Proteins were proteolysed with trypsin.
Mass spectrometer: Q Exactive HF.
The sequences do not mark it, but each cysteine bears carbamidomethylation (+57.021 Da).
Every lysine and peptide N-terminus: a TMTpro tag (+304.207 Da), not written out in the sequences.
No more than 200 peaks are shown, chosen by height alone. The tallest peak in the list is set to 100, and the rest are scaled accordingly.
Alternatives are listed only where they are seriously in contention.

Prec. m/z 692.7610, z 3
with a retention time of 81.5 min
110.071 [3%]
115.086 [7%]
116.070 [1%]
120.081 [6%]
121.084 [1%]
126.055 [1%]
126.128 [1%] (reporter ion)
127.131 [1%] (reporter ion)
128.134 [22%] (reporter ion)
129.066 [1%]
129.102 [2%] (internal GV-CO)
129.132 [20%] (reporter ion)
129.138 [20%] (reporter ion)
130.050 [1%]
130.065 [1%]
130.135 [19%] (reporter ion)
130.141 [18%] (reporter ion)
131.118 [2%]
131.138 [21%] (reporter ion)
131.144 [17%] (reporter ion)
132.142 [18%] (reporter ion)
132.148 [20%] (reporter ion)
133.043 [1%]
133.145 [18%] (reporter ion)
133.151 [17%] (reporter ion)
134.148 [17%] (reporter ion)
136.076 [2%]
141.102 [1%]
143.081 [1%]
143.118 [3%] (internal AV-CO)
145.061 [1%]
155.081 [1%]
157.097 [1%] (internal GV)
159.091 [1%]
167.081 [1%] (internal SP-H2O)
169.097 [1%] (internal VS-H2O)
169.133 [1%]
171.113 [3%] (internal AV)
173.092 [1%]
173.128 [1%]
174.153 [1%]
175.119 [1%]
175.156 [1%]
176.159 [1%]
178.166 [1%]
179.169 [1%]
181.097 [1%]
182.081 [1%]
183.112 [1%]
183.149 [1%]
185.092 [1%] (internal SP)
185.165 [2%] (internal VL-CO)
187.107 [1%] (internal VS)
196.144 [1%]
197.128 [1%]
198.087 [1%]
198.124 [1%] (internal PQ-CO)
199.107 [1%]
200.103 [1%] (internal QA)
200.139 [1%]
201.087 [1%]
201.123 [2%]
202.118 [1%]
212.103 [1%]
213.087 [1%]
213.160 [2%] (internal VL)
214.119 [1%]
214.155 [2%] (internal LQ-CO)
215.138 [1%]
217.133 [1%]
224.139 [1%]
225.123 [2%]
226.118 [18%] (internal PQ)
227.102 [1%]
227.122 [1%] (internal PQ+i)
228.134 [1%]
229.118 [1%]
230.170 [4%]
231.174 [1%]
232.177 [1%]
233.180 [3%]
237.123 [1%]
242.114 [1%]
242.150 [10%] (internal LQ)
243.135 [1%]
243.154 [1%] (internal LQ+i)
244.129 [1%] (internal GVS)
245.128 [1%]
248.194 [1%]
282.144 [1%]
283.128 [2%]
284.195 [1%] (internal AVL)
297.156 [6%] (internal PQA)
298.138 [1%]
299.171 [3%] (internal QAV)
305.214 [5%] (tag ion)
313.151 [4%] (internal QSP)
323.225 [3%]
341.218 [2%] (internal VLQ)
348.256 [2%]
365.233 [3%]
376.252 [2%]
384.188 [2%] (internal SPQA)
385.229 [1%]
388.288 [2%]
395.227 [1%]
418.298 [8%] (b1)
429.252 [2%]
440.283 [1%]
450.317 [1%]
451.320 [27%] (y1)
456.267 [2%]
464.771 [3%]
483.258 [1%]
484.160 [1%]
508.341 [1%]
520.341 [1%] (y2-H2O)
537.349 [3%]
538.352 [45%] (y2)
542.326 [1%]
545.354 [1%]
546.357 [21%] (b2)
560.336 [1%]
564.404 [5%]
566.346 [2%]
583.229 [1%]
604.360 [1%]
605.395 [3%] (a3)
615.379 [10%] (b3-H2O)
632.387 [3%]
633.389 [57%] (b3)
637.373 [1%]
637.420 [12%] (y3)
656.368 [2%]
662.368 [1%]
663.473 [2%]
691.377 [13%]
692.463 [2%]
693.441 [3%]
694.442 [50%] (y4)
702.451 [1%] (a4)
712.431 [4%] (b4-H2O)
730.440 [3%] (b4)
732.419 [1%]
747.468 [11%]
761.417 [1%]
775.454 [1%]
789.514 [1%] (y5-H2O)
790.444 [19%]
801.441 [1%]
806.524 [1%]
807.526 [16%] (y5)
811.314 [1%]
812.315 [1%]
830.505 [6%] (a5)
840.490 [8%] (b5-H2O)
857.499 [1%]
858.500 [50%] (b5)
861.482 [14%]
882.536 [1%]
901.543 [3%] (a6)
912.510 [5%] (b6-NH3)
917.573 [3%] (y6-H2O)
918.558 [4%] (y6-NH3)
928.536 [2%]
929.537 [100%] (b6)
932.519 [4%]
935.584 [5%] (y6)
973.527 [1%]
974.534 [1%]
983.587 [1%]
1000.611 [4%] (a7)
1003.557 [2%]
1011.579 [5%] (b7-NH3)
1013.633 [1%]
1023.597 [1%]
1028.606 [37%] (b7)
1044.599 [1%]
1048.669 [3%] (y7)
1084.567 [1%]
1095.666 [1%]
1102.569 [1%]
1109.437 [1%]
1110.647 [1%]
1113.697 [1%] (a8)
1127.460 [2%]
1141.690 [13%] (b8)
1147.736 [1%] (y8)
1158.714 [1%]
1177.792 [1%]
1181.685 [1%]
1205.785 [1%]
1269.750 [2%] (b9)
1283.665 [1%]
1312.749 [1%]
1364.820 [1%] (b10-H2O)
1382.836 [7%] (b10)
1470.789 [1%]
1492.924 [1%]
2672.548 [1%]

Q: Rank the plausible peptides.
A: LQSPQAVLQLGVSK
Conf.: 99%

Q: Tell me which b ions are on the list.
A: b1, b2, b3, b4, b5, b6, b7, b8, b9 and b10.

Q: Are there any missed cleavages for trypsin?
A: No, none.

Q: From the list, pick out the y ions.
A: y1, y2, y3, y4, y5, y6, y7 and y8.